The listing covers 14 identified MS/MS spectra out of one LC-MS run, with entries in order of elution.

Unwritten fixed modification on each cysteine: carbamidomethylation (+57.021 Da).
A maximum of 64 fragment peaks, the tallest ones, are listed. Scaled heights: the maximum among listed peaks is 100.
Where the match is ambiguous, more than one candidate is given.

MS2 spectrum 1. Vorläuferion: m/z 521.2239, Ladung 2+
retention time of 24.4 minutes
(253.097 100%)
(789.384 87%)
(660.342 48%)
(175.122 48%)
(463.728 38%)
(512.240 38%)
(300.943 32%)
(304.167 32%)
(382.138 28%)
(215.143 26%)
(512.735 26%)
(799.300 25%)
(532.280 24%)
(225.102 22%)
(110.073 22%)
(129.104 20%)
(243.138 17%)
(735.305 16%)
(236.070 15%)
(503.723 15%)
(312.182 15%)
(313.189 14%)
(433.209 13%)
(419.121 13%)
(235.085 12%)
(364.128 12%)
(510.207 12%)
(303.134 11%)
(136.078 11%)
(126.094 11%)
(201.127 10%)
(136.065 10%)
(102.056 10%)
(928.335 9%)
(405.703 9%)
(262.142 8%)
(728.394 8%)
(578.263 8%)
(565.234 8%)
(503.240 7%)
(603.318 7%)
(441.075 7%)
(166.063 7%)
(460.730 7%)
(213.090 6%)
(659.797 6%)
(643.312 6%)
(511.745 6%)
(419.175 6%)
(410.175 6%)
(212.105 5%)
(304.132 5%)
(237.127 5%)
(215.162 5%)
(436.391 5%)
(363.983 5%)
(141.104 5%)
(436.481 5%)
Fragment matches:
  262.142 y2
  565.234 y5
  799.300 y7
  928.335 y8
  243.138 b2
  129.104 y1-H2O
  735.305 y7-CH4SO
  215.143 a2
  102.056 imm(E)
Best candidate: IESM[Oxidation]GMDDK
Conf.: fairly confident, 85%
Close rivals: anything else (doubtful, 15%)
Calculated mass: 1040.4154 Da

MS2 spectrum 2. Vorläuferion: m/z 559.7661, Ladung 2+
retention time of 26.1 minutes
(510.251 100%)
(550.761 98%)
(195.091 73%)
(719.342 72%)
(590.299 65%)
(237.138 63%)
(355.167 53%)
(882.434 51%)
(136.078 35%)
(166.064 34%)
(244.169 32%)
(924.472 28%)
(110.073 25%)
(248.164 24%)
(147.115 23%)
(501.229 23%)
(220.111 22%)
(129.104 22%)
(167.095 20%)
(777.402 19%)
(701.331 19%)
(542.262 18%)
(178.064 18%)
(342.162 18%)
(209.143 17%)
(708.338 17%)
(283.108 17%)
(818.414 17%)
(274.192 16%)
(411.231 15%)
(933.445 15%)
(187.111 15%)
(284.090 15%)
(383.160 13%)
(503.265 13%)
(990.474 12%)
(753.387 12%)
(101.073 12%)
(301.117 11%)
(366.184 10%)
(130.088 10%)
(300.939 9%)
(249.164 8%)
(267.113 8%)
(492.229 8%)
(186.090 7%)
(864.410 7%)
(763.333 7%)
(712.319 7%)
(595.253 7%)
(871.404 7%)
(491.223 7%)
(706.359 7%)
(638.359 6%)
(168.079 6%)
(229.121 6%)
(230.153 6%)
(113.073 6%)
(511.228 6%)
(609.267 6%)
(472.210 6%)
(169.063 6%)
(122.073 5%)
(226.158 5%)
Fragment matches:
  274.192 y2
  503.265 y4
  590.299 y5
  719.342 y6
  818.414 y7
  933.445 y8
  186.090 b2
  301.117 b3
  501.229 b9 2+
  701.331 y6-H2O
  168.079 b2-H2O
  169.063 b2-NH3
  283.108 b3-H2O
  284.090 b3-NH3
  383.160 b4-NH3
  511.228 b5-H2O
  101.073 a1
  550.761 precursor-H2O 2+
Best candidate: QGDVESNDRV
Conf.: confident, 99%
Calculated mass: 1117.5000 Da
Likely also present: GHFAGNQYPK (2+, m/z 559.78): y1 147.115, b2 195.091, y2 244.169, b3 342.162, y6 706.359, y7 777.402, y8 924.472

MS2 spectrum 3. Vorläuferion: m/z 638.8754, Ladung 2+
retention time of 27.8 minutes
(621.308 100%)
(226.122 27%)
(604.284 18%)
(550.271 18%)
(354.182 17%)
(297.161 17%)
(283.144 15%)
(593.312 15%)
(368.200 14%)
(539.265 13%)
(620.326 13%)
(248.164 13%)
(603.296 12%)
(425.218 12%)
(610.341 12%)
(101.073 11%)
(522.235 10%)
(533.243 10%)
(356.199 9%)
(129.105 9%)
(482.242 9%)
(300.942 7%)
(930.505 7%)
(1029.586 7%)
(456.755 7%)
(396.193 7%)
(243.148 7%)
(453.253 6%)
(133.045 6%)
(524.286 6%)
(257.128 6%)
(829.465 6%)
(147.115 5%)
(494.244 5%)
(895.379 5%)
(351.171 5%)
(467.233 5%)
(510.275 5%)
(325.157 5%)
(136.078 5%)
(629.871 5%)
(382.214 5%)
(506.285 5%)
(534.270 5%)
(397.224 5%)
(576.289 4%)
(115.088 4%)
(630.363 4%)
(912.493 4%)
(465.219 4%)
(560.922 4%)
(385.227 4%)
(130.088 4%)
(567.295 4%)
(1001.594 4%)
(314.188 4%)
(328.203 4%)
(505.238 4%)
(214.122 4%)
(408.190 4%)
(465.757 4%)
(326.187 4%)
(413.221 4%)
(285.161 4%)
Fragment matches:
  147.115 y1
  248.164 y2
  829.465 b9
  930.505 b10
  465.757 b10 2+
  1029.586 b11
  129.105 y1-H2O
  130.088 y1-NH3
  912.493 b10-H2O
  456.755 b10-H2O 2+
  506.285 b11-H2O 2+
  1001.594 a11
  629.871 precursor-H2O 2+
  630.363 precursor-NH3 2+
Best candidate: RGVGTTGTVTVTK
Conf.: fairly confident, 90%
Calculated mass: 1275.7147 Da

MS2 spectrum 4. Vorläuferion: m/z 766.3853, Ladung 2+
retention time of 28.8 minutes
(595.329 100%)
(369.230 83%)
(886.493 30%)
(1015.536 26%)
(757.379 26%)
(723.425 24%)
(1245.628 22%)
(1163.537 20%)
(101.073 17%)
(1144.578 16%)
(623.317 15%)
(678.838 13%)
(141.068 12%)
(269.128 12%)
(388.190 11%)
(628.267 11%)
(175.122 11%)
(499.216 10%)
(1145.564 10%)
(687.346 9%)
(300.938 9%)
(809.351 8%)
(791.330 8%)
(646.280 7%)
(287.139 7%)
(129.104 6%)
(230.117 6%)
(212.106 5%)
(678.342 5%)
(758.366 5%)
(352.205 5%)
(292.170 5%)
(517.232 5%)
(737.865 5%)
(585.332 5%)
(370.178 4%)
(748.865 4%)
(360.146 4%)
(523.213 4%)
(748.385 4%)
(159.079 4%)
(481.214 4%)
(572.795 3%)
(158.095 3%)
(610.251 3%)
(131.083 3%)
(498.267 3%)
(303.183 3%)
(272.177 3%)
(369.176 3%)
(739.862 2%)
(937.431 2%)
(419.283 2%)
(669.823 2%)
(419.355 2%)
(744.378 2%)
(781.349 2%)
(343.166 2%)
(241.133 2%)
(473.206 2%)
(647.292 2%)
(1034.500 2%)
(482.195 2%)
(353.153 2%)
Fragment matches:
  175.122 y1
  272.177 y2
  369.230 y3
  595.329 y5
  723.425 y6
  886.493 y7
  1015.536 y8
  1144.578 y9
  572.795 y9 2+
  1245.628 y10
  623.317 y10 2+
  687.346 y11 2+
  737.865 y12 2+
  159.079 b2
  287.139 b3
  388.190 b4
  517.232 b5
  646.280 b6
  809.351 b7
  937.431 b8
  1034.500 b9
  1163.537 b10
  158.095 y1-NH3
  352.205 y3-NH3
  678.342 y11-H2O 2+
  678.838 y11-NH3 2+
  141.068 b2-H2O
  269.128 b3-H2O
  370.178 b4-H2O
  499.216 b5-H2O
  628.267 b6-H2O
  791.330 b7-H2O
  131.083 a2
  781.349 a7
  757.379 precursor-H2O 2+
  212.106 TQ-H2O internal
  230.117 TQ internal
  292.170 YK internal
  360.146 TEE internal
  523.213 TEEY internal
  101.073 imm(Q)
Best candidate: GTQTEEYKPEPPR
Conf.: confident, 99%
Calculated mass: 1530.7314 Da

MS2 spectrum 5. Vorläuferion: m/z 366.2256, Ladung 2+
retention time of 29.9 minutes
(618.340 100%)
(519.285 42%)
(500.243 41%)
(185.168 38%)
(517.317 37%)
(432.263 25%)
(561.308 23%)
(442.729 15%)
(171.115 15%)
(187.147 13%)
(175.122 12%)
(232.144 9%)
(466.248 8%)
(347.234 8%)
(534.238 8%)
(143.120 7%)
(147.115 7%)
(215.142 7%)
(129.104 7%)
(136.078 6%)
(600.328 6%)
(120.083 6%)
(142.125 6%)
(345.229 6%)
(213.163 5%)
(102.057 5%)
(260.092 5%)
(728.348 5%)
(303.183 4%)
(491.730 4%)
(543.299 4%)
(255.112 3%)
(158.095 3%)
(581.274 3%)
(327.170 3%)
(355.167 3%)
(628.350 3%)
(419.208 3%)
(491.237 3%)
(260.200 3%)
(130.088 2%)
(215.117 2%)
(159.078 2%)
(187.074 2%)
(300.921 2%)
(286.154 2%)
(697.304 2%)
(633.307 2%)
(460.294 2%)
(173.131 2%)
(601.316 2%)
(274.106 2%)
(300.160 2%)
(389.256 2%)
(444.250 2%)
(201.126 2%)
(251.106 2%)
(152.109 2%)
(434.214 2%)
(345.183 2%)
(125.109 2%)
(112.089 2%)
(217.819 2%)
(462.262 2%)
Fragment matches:
  147.115 y1
  260.200 y2
  347.234 y3
  462.262 y4
  519.285 y5
  213.163 b2
  129.104 y1-H2O
  130.088 y1-NH3
  444.250 y4-H2O
  185.168 a2
  260.092 GDS internal
Best candidate: IVGDSIK
Conf.: confident, 99%
Calculated mass: 730.4225 Da

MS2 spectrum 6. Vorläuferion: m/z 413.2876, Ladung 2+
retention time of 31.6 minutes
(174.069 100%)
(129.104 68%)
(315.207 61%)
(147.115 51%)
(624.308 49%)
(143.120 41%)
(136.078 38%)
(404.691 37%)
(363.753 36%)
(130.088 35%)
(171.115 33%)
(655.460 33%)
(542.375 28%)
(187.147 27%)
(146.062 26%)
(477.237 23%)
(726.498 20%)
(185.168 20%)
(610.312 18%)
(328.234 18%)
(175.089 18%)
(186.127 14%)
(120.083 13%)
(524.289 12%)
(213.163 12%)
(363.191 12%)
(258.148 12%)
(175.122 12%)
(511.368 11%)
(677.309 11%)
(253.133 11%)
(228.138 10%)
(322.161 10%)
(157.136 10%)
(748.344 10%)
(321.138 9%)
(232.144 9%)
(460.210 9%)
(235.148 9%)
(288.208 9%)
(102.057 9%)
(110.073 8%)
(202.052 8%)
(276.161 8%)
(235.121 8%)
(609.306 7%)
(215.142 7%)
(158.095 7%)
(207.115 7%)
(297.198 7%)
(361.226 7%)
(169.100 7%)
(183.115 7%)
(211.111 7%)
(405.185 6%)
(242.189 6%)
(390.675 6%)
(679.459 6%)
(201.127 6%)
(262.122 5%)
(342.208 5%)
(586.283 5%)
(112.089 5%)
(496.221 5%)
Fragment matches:
  147.115 y1
  315.207 y3
  542.375 y5
  655.460 y6
  328.234 y6 2+
  726.498 y7
  363.753 y7 2+
  171.115 b2
  511.368 b5
  679.459 b7
  129.104 y1-H2O
  130.088 y1-NH3
  201.127 y2-NH3
  297.198 y3-H2O
  143.120 a2
Best candidate: VAIKVPAK
Conf.: confident, 99%
Calculated mass: 824.5484 Da

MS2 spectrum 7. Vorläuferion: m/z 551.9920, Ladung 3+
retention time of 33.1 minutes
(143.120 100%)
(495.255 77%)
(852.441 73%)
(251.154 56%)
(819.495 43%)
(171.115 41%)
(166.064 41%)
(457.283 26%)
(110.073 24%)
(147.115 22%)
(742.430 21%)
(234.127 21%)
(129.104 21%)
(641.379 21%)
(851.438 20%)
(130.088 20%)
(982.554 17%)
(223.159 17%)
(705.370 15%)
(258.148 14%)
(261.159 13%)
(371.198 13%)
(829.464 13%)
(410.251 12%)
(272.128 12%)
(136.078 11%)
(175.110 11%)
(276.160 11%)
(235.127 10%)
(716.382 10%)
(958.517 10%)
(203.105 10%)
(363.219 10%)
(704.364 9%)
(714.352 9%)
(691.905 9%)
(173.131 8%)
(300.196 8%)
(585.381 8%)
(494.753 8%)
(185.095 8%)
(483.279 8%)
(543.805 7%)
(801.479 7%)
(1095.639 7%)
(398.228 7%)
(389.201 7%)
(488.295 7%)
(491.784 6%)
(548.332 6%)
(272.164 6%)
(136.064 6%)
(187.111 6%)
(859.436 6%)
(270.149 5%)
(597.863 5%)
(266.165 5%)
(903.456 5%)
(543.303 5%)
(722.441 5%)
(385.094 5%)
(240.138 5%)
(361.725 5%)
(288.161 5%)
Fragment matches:
  147.115 y1
  261.159 y2
  457.283 y4
  585.381 y5
  722.441 y6
  361.725 y6 2+
  819.495 y7
  410.251 y7 2+
  982.554 y8
  491.784 y8 2+
  1095.639 y9
  548.332 y9 2+
  597.863 y10 2+
  641.379 y11 2+
  691.905 y12 2+
  742.430 y13 2+
  171.115 b2
  272.164 b3
  129.104 y1-H2O
  130.088 y1-NH3
  143.120 a2
  175.110 TT-CO internal
  185.095 TT-H2O internal
  187.111 SV internal
  203.105 TT internal
  266.165 HK internal
  270.149 TSV-H2O internal
  288.161 TSV internal
  300.196 SVI internal
  363.219 PHK internal
  110.073 imm(H)
  136.078 imm(Y)
Best candidate: AVTTSVIYPHKPVNK
Conf.: confident, 99%
Calculated mass: 1652.9250 Da

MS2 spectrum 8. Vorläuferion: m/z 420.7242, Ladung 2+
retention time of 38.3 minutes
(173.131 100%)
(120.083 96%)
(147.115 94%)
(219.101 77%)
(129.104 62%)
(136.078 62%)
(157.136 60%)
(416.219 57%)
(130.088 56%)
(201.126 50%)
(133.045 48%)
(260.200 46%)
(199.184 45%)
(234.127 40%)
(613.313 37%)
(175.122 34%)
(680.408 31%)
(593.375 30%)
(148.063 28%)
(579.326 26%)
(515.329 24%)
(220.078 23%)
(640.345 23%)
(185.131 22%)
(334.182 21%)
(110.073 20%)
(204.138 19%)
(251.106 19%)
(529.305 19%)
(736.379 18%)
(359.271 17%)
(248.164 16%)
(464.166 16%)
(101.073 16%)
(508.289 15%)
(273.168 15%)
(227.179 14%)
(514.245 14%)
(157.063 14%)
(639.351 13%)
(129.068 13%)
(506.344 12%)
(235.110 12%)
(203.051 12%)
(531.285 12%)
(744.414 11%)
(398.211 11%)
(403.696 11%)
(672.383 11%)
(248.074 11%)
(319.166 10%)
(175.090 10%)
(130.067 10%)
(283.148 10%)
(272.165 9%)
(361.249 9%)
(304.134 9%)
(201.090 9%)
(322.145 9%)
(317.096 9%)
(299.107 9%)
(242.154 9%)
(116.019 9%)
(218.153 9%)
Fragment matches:
  147.115 y1
  260.200 y2
  359.271 y3
  506.344 y4
  593.375 y5
  680.408 y6
  248.074 b2
  129.104 y1-H2O
  130.088 y1-NH3
  317.096 b3-H2O
  464.166 b4-H2O
  133.045 a1
  220.078 a2
  304.134 SSF-H2O internal
  322.145 SSF internal
  334.182 SFV internal
  120.083 imm(F)
Best candidate: CSSFVIK
Conf.: confident, 98%
Calculated mass: 839.4211 Da

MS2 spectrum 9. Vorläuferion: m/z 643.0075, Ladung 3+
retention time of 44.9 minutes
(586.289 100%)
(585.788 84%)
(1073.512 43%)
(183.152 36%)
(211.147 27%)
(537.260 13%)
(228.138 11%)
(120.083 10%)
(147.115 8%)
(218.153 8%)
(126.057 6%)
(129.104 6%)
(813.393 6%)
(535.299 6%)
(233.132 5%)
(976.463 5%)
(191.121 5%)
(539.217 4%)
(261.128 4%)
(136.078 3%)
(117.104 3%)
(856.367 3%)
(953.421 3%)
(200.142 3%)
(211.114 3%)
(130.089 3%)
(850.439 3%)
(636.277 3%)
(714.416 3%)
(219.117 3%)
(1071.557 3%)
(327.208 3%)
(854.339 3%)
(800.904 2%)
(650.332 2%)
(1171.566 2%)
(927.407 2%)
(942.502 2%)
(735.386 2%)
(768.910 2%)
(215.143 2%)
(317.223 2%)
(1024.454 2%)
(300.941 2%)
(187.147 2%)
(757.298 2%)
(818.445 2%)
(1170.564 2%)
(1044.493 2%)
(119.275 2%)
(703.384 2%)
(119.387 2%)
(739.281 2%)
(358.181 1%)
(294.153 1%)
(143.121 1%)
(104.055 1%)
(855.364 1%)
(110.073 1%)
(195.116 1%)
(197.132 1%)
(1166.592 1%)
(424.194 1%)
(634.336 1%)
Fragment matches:
  147.115 y1
  294.153 y2
  1044.493 y9
  735.386 y14 2+
  800.904 y15 2+
  850.439 y16 2+
  228.138 b2
  327.208 b3
  129.104 y1-H2O
  130.089 y1-NH3
  703.384 y14-CH4SO 2+
  768.910 y15-CH4SO 2+
  818.445 y16-CH4SO 2+
  211.114 b2-NH3
  200.142 a2
  104.055 imm(M)
  110.073 imm(H)
Best candidate: VQVMGGVVLHEGNIAEM[Oxidation]K
Conf.: fairly confident, 90%
Calculated mass: 1925.9703 Da
Likely also present: IPPYYDSMVAK (2+, m/z 642.33): b2 211.147, y2 218.153, y3 317.223, y5 535.299, b5 634.336, y6 650.332, y7 813.393, y8 976.463, y9 1073.512, y10 1170.564

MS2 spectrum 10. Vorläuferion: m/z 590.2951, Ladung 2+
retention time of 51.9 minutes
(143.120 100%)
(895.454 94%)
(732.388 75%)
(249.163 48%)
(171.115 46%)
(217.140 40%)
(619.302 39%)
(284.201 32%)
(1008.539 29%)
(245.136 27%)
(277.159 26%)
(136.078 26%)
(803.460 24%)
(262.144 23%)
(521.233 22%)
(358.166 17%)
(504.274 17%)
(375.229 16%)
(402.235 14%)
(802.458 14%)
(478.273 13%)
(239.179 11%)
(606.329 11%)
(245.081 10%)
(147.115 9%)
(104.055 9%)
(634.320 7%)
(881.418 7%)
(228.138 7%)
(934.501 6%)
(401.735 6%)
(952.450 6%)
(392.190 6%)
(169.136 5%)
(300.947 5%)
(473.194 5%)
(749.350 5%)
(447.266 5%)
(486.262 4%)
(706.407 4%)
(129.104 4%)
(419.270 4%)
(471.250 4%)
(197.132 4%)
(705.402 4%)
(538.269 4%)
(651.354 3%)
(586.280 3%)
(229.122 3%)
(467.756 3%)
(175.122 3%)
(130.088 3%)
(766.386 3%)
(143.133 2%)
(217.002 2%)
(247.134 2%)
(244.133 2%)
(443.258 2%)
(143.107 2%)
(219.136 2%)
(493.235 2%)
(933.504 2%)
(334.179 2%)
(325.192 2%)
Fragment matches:
  175.122 y1
  538.269 y4
  651.354 y5
  766.386 y6
  881.418 y7
  952.450 y8
  228.138 b3
Best candidate: GGLADDLFTDR
Conf.: fairly confident, 90%
Calculated mass: 1178.5568 Da
Likely also present: GIIYIDEIDK (2+, m/z 589.83): y1 147.115, b2 171.115, y2 262.144, b3 284.201, y3 375.229, b4 447.266, y4 504.274, y5 619.302, y6 732.388, y7 895.454, y8 1008.539

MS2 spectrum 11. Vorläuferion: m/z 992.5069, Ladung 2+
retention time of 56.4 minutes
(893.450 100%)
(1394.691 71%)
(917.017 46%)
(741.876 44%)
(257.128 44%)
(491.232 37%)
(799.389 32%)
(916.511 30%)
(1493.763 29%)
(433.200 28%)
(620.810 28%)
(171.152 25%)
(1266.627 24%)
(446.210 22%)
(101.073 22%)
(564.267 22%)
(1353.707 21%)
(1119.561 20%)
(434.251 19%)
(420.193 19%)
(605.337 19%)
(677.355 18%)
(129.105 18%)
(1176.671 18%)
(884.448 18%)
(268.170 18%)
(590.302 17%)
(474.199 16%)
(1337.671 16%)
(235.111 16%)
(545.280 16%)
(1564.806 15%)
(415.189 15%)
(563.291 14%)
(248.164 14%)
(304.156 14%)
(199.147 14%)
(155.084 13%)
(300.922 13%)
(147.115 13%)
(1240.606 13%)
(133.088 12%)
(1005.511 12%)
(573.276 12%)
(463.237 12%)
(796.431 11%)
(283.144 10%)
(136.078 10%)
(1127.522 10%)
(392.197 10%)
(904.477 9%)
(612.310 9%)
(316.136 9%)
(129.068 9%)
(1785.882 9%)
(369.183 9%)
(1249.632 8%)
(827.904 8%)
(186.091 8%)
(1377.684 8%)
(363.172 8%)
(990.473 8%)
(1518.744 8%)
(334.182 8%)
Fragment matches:
  147.115 y1
  248.164 y2
  434.251 y3
  563.291 y4
  1005.511 y8
  1119.561 y9
  1266.627 y10
  1337.671 y11
  1394.691 y12
  1493.763 y13
  1564.806 y14
  129.068 b2
  257.128 b3
  420.193 b4
  491.232 b5
  590.302 b6
  129.105 y1-H2O
  545.280 y4-H2O
  573.276 b6-NH3
  101.073 a2
  392.197 a4
  463.237 a5
  334.182 YAV internal
  363.172 QYA internal
  136.078 imm(Y)
Best candidate: AGQYAVGAFNTNNLEWTK
Conf.: fairly confident, 90%
Calculated mass: 1982.9486 Da

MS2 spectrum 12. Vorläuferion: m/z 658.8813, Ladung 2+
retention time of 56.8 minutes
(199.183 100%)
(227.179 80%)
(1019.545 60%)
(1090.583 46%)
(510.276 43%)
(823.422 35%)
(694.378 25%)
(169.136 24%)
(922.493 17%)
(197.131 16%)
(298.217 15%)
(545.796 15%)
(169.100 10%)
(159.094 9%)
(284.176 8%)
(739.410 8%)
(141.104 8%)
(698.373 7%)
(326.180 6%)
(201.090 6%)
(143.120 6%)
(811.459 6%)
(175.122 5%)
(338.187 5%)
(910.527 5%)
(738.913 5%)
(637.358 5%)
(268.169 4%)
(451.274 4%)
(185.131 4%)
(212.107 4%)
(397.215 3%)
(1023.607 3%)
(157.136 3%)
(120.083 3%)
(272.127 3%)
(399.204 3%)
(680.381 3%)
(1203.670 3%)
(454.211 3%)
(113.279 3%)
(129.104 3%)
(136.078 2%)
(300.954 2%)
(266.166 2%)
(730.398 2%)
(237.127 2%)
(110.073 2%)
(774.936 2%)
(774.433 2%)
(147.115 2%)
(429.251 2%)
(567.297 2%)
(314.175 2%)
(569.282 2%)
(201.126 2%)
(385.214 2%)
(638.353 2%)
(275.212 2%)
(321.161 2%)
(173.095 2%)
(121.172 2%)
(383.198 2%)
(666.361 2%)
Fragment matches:
  175.122 y1
  338.187 y2
  451.274 y3
  637.358 y4
  694.378 y5
  823.422 y6
  922.493 y7
  1019.545 y8
  510.276 y8 2+
  1090.583 y9
  545.796 y9 2+
  1203.670 y10
  227.179 b2
  298.217 b3
  321.161 y2-NH3
  199.183 a2
  141.104 AP-CO internal
  157.136 IA-CO internal
  169.100 AP internal
  169.136 PV-CO internal
  185.131 IA internal
  197.131 PV internal
  268.169 APV internal
  383.198 PVEG internal
  397.215 APVE internal
  569.282 PVEGW internal
  136.078 imm(Y)
  159.094 imm(W)
Best candidate: IIAPVEGWIYR
Conf.: confident, 99%
Calculated mass: 1315.7289 Da

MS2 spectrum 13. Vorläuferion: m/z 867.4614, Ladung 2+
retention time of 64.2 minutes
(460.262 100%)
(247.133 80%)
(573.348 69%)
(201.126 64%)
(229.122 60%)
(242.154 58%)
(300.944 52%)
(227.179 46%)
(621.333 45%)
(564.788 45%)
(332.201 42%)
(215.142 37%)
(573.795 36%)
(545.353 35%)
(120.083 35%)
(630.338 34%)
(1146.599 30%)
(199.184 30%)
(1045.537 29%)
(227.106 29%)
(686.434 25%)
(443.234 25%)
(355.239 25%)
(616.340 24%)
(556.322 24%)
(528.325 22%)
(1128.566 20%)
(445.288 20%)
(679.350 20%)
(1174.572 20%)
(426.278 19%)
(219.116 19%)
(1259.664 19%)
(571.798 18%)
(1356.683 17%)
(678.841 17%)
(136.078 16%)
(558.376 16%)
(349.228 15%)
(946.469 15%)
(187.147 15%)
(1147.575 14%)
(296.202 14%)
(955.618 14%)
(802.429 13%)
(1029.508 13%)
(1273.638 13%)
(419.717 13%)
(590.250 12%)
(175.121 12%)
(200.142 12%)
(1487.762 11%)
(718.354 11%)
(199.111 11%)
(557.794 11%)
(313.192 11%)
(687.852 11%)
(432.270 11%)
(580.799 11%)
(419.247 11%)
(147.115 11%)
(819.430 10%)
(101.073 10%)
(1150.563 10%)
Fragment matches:
  247.133 y2
  229.122 b2
  946.469 b8
  1174.572 b10
  1273.638 b11
  687.852 b12 2+
  1487.762 b13
  1356.683 b12-H2O
  678.841 b12-H2O 2+
  679.350 b12-NH3 2+
  201.126 a2
  590.250 PESFE internal
  718.354 PESFEK internal
  120.083 imm(F)
Best candidate: VEPESFEKDIVTLLD
Conf.: fairly confident, 90%
Calculated mass: 1732.8771 Da

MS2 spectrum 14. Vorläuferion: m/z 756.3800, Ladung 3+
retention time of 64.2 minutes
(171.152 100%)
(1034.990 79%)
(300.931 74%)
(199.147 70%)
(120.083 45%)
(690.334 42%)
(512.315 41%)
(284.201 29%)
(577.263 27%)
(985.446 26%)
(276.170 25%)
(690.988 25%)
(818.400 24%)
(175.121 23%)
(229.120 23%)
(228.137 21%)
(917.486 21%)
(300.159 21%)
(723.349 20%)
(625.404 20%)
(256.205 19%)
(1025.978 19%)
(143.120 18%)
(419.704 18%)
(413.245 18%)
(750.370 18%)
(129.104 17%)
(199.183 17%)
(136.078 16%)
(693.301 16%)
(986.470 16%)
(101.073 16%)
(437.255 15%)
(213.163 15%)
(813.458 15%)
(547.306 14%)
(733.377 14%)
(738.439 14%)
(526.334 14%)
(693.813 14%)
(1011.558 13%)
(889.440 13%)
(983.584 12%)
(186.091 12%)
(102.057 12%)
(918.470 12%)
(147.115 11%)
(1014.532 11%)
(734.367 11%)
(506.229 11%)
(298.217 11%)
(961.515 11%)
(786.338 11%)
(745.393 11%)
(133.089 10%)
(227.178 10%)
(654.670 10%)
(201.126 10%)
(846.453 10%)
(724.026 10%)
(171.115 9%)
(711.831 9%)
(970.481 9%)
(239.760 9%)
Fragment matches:
  175.121 y1
  276.170 y2
  506.229 y4
  577.263 y5
  690.334 y6
  818.400 y7
  917.486 y8
  889.440 b8
  101.073 a1
  750.370 precursor-H2O 3+
  102.057 imm(E)
  120.083 imm(F)
Best candidate: QTLNDFGIANEFVQIADDTR
Conf.: fairly confident, 90%
Calculated mass: 2266.0866 Da

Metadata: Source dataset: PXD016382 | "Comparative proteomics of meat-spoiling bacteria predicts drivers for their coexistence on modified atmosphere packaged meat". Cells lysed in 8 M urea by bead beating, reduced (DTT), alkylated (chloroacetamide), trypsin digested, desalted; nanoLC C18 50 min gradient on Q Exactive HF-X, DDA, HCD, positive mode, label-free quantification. Conditions of this sample: material: bacterial cells; medium: meat simulation medium; time: exponential growth phase. Digest: trypsin. Instrument: Q Exactive HF-X; fragmentation: HCD.